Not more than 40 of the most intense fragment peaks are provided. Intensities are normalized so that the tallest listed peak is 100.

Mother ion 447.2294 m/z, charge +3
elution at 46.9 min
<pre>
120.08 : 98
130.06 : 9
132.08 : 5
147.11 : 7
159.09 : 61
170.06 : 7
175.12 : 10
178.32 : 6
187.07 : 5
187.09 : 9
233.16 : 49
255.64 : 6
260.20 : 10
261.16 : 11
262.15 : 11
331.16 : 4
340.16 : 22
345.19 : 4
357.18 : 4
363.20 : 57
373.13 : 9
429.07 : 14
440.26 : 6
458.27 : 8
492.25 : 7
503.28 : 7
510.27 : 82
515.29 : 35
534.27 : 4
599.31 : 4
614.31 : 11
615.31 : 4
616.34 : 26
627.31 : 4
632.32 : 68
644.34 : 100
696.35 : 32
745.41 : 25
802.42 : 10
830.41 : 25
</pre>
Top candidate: RLSTGEWFTSR (99%)
PTMs: none
Theoretical neutral mass: 1338.6680 Da
Precursor error: -1.3 ppm
Matched intensity: 69%
Backbone bonds with an ion: 7 of 10
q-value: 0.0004
Neutral mass: 1338.666 Da
Explained peaks: b6 at 644.34; imm. F at 120.08; y4 at 510.27; imm. W at 159.09; y3 at 363.20; b5 at 515.29; y5 at 696.35; a6 at 616.34; b7 at 830.41; y5-NH3^2 at 340.16; y2 at 262.15; a7 at 802.42; y1 at 175.12; b4 at 458.27; y4-H2O at 492.25; y4^2 at 255.64; b4-H2O at 440.26; internal GE at 187.07; y3-H2O at 345.19; b6-NH3 at 627.31

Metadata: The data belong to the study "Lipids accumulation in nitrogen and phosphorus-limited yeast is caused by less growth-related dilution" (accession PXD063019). The study's record names Yarrowia lipolytica and Rhodotorula toruloides. Sample conditions: strain: IFO0880; material: cells; method: label-free data-dependent acquisition, Orbitrap Fusion Lumos. Peptides were produced with trypsin as the protease. Which fragmentation method? HCD.